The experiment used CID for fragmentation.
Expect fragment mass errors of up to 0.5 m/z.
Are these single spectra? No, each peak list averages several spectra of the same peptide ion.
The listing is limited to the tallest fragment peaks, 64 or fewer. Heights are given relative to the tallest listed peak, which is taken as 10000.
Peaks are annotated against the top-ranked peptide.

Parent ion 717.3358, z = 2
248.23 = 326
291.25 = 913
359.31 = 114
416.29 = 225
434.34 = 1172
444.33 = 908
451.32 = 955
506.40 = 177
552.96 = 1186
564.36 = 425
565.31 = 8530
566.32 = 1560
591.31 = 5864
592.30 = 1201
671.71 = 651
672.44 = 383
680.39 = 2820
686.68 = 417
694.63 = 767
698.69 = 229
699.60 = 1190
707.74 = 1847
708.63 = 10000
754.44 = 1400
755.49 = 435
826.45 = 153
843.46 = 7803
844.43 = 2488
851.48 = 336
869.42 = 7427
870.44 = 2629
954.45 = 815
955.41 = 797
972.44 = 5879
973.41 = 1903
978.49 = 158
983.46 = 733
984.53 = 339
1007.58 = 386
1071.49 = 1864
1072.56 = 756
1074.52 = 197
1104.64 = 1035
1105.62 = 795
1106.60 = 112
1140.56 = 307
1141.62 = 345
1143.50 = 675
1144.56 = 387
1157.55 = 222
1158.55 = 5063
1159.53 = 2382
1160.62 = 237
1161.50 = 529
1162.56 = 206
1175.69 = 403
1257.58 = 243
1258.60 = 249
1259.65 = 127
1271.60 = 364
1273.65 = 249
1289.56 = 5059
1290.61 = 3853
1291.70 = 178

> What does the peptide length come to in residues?
Residues: 9.

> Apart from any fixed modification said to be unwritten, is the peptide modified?
Yes, list an iTRAQ 4-plex tag on the N-terminus, carbamidomethylation on C8 and an iTRAQ 4-plex tag on K9.

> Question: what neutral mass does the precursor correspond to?
1432.657 Da, i.e. (m/z − 1.00728) × 2.

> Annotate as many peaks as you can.
y(1) +K(itraq4) at 291.25 | y(2) +C(cam) at 451.32 | y(3) +N at 565.31 | y(4) +D at 680.39 | y(5) +Y at 843.46 | y(6) +E at 972.44 | y(7) +V at 1071.49 | y(8) +S at 1158.55 | b(4) at 591.31 | b(5) +Y at 754.44 | b(6) +D at 869.42 | b(7) +N at 983.46 | b(8) +C(cam) at 1143.50 | y(6)-H2O at 954.45 | y(8)-H2O at 1140.56 | y(8)-NH3 at 1141.62 | b(3)-H2O at 444.33 | b(6)-H2O at 851.48 | a(1) at 248.23 | a(3) or y(2)-NH3 at 434.34 | parent-H2O^2+ at 708.63 | y(3) isotope at 566.32 | b(4) isotope at 592.30 | b(5) isotope at 755.49 | y(5) isotope at 844.43 | b(6) isotope at 870.44 | y(6) isotope at 973.41 | b(7) isotope at 984.53 | y(7) isotope at 1072.56 | b(8) isotope at 1144.56 | y(8) isotope at 1159.53

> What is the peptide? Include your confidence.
{"(itraq4)-MSVEYDNC(cam)K(itraq4)": "confident, 99%"}